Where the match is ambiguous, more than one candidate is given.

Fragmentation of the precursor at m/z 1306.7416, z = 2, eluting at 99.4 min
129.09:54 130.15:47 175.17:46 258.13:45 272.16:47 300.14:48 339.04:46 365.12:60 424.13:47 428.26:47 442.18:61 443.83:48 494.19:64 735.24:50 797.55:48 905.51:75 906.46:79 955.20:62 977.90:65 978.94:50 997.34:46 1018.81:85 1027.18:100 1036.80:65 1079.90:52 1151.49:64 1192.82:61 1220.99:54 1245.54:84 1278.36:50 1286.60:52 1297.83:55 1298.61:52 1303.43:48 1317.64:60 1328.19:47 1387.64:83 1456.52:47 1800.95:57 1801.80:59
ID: VEGGVVDLNTLKAANIIGIQIEFAK 90%
Mods: none
Molecular formula: C118H198N30O36
Explained intensity: 38%
Cleavages seen: 10 of 24
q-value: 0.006
Neutral mass: 2611.469 Da
Stretches of unproven order: V1-E2, G3-V5, D7-K12, N15-I16, G18-I19, Q20-I21, F23-K25
Labelled peaks: 1018.81 -> y9, 1245.54 -> y11, 1387.64 -> y13, 905.51 -> y8, 1036.80 -> y19^2, 494.19 -> y4, 1192.82 -> y23^2, 442.18 -> b5, 365.12 -> y3, 1297.83 -> precursor-H2O^2, 129.09 -> y1-H2O, 735.24 -> y6, 424.13 -> b5-H2O, 258.13 -> a3

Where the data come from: Digested with trypsin. Acquisition: HCD on Orbitrap Fusion. Fragments were measured at unit resolution, so match them within 0.5 m/z.